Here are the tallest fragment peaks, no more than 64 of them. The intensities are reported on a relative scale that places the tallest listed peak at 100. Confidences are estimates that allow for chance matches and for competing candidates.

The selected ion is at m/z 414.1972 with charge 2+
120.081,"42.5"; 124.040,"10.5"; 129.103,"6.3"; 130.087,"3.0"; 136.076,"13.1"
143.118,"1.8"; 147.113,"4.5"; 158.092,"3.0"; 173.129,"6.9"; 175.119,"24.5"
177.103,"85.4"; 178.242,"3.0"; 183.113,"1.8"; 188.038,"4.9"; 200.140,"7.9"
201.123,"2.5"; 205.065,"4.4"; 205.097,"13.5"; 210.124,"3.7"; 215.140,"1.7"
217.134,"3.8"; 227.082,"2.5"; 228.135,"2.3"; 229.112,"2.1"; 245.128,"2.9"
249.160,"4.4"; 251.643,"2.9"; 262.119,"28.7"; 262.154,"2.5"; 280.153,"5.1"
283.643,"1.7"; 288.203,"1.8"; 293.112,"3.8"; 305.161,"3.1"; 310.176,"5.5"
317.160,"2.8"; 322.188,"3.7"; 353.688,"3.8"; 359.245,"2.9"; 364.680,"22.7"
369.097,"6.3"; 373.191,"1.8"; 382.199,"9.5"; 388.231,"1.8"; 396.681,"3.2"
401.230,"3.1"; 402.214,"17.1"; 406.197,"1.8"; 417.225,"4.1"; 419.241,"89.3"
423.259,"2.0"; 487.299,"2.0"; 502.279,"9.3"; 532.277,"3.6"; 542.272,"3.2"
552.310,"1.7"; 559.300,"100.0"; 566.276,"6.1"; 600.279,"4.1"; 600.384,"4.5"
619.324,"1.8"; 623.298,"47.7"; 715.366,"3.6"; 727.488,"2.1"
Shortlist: {"GFGM[+15.9949]PFR": "almost certain, 99%"}
Elemental formula: C38H54N10O9S | Theoretical neutral mass: 826.3796 Da | Mass error: +0.3 ppm | Matched intensity: 73% | Bond coverage: 5 of 6 | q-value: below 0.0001 | Observed mass: 826.380 Da
Annotated peaks: 559.300 (y_5-CH4SO), 419.241 (y_3), 177.103 (a_2), 623.298 (y_5), 120.081 (immonium F), 262.119 (b_3), 175.119 (y_1), 402.214 (y_3-NH3), 205.097 (b_2), 382.199 (prec-CH4SO++), 502.279 (y_4-CH4SO), 566.276 (y_4), 205.065 (internal-GM[+15.9949]), 217.134 (internal-PF-CO), 322.188 (y_2), 401.230 (y_3-H2O), 305.161 (y_2-NH3), 158.092 (y_1-NH3), 245.128 (internal-PF), 251.643 (y_4-CH4SO++), 283.643 (y_4++)

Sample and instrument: The material is from Moorella thermoacetica ATCC 39073. Recorded for this sample: strain: ATCC 39073. The protease used was trypsin. Instrument: Orbitrap Fusion Lumos (fragmentation by HCD).